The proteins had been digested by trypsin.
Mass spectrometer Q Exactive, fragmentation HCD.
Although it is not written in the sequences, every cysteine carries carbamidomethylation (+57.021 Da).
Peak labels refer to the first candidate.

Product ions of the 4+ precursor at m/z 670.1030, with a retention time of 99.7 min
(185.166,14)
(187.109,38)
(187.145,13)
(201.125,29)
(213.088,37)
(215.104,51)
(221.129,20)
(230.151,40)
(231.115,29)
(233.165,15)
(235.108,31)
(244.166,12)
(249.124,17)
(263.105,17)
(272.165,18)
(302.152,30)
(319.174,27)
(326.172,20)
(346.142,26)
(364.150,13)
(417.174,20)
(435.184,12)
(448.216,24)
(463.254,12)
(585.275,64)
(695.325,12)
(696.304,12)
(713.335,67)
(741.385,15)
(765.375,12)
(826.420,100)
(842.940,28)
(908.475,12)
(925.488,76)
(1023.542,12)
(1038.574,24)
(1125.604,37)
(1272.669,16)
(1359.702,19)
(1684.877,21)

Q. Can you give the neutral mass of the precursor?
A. Taking the proton mass 1.00728 off the m/z and then multiplying by 4 gives 2676.383 Da.

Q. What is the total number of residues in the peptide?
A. Peptide length = 24 residues.

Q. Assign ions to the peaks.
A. y3 = 319.174; y4 = 448.216; y5 = 585.275; y6 = 713.335; y7 = 826.420; y8 = 925.488; y9 = 1038.574; y10 = 1125.604; y11 = 1272.669; y12 = 1359.702; y15 = 1684.877; y15²⁺ = 842.940; b2 = 215.104; y6-H2O = 695.325; y6-NH3 = 696.304; a2 = 187.109; internal-IS = 201.125; internal-PD = 213.088; internal-FT-CO = 221.129; internal-TK = 230.151; internal-VM = 231.115; internal-SF = 235.108; internal-FT = 249.124; internal-DF = 263.105; internal-AVM = 302.152; internal-PDI = 326.172; internal-DFT-H2O = 346.142; internal-DFT = 364.150

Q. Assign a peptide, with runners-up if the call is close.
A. VDFTAVMTKPDISFSIVLQHEGSR
Estimated confidence: very high
Close rivals: none

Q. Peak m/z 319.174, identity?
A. The signal at m/z 319.174 corresponds to y3, namely the last 3 residues (GSR), charge 1+.

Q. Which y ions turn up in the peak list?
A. y3, y4, y5, y6, y7, y8, y9, y10, y11, y12 and y15.

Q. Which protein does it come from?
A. Putative superoxide reductase (KsCSTR_48350, Q1PVQ5, Kuenenia stuttgartiensis), residues 74 to 97.